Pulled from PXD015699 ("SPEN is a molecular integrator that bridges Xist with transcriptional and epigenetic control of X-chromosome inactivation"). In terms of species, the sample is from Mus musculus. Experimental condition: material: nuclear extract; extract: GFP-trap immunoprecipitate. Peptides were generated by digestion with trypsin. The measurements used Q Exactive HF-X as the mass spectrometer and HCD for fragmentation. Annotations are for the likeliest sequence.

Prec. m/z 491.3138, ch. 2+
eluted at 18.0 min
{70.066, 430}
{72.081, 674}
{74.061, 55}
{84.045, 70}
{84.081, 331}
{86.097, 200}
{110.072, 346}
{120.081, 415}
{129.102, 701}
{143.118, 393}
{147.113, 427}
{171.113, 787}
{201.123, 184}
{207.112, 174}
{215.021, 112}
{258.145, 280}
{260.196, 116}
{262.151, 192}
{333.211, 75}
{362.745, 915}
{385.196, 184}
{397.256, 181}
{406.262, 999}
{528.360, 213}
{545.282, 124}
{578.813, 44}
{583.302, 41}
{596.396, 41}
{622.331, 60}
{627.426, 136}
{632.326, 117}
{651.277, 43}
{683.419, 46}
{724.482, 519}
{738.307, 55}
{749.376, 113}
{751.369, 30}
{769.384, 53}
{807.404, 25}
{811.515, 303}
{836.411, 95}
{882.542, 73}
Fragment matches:
147.113,y1 +K
528.360,y4 +KRP
627.426,y5 +V
724.482,y6 +P
362.745,y6²⁺
811.515,y7 +S
406.262,y7²⁺
171.113,b2 +VA
258.145,b3 +S
129.102,y1-H2O
397.256,y7-H2O²⁺
143.118,a2
70.066,Imm-P
72.081,Imm-V
84.081,Imm-K-NH3
Putative peptide: VASPVKRPK 99%
Formula: C44H80N14O11
Monoisotopic mass: 980.6131 Da
Backbone bonds with an ion: 5 of 8
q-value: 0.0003
From protein: DNA (cytosine-5)-methyltransferase 1 (Dnmt1, P13864)
Order not fixed by the main ion series: V1-A2, K6-P8